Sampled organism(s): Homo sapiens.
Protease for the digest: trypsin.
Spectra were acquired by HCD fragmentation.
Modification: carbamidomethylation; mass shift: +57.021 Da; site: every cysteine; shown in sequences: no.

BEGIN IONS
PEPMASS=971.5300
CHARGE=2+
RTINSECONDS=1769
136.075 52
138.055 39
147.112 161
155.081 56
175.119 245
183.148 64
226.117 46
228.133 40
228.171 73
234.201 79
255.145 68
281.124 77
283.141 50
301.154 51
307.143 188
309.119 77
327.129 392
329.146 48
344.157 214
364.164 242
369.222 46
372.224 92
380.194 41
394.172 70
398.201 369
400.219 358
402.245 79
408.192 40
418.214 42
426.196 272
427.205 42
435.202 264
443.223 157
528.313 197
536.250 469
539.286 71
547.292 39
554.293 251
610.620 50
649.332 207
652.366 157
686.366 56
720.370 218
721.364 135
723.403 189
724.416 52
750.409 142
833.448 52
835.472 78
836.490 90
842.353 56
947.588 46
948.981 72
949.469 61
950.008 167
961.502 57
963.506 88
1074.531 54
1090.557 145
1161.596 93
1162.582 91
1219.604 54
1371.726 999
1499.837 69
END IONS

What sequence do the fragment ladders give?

The precursor m/z of 971.5300 at charge 2+ translates to a neutral mass of 1941.045 Da.

y series from the C-terminal end, starting value H2O + H+ (19.018):
y1 147.112: +128.094 = K
y2 307.143: +160.031 = C(+57.02)
y3 364.164: +57.021 = G
y4 435.202: +71.038 = A
y5 536.250: +101.048 = T
y6 649.332: +113.082 = L/I
y7 720.370: +71.038 = A
y8 833.448: +113.078 = L/I
y9 961.502: +128.054 = Q
y10 1090.557: +129.055 = E
y11 1161.596: +71.039 = A
y13 1371.726: +210.130 = a gap that fits L/I + P (order open)
y14 1499.837: +128.111 = K
MH+ exceeds the last y ion by 442.22, corresponding to a stretch of undetermined residues

The b ions, taken from the N-terminus, build up from a proton (1.007):
b? 344.157: +343.150 = a stretch of undetermined residues
b? 443.223: +99.066 = V

From these steps alone: [gap 343.150]VK[gap 210.130]AEQLALTAGCK. Each L may be isoleucine.

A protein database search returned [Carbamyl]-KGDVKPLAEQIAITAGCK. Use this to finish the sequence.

343.150 Da is [Carbamyl]-KGD, whose residues add up to 343.149.
210.130 Da is PL, whose residues add up to 210.137.
Calculated mass 1941.035 Da; observed 1941.045 Da.

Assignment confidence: almost certain
Matched peaks: 147.112 is y1, 307.143 is y2, 364.164 is y3, 435.202 is y4, 536.250 is y5, 649.332 is y6, 720.370 is y7, 833.448 is y8, 961.502 is y9, 1090.557 is y10, 1161.596 is y11, 1371.726 is y13, 686.366 is y13^2+, 1499.837 is y14, 750.409 is y14^2+, 344.157 is b3, 443.223 is b4, 327.129 is b3-NH3, 426.196 is b4-NH3, 554.293 is b5-NH3, 835.472 is b8-NH3, 228.171 is int VK, 329.146 is int AEQ, 400.219 is int GDVK, 652.366 is int PLAEQI